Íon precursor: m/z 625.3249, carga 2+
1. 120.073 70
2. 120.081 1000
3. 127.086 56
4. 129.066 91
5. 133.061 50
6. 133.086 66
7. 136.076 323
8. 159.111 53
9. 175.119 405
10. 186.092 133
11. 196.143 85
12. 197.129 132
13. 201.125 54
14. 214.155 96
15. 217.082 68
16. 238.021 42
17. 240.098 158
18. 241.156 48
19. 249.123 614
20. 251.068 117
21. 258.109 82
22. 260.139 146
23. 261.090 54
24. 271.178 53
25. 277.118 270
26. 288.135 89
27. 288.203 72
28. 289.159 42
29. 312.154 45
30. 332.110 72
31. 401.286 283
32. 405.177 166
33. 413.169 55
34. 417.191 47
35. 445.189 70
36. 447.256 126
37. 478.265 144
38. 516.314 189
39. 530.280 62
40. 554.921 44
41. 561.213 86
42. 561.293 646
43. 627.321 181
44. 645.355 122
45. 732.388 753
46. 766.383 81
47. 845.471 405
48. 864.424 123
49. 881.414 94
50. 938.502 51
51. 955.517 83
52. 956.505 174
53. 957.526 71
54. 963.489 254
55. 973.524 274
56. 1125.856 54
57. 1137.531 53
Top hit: FEQLSEDLIR 0.99
Modifications: none; Molecular formula: C55H88N14O19; Theoretical neutral mass: 1248.6350 Da; Precursor mass error: +0.2 ppm; Bonds covered: 8 of 9; Protein: Chaperone protein DnaK (dnaK, A0A918Q7V6); Species: Echinicola pacifica; Observed mass: 1248.635 Da; Order not shown by the fragments: F1-E2
Peak labels:
m/z 120.081: imm(F)
m/z 175.119: y1
m/z 201.125: int. LS
m/z 217.082: int. SE
m/z 240.098: int. EQ-H2O
m/z 249.123: a2
m/z 258.109: int. EQ
m/z 271.178: y2-NH3
m/z 277.118: b2
m/z 288.203: y2
m/z 332.110: int. SED
m/z 401.286: y3
m/z 405.177: b3
m/z 445.189: int. LSED
m/z 478.265: y8-H2O^2+
m/z 516.314: y4
m/z 645.355: y5
m/z 732.388: y6
m/z 845.471: y7
m/z 955.517: y8-H2O
m/z 956.505: y8-NH3
m/z 973.524: y8

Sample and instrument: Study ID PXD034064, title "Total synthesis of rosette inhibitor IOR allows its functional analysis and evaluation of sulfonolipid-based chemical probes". Photoaffinity probe (7.5 µM) labelling with UV crosslinking, then click chemistry to biotin-TAMRA. Streptavidin enrichment with on-bead trypsin/Lys-C digestion, or in-gel digestion. Nano-LC on a 50 cm C18 column, DDA on Q Exactive Plus/HF. Cleavage enzyme: trypsin.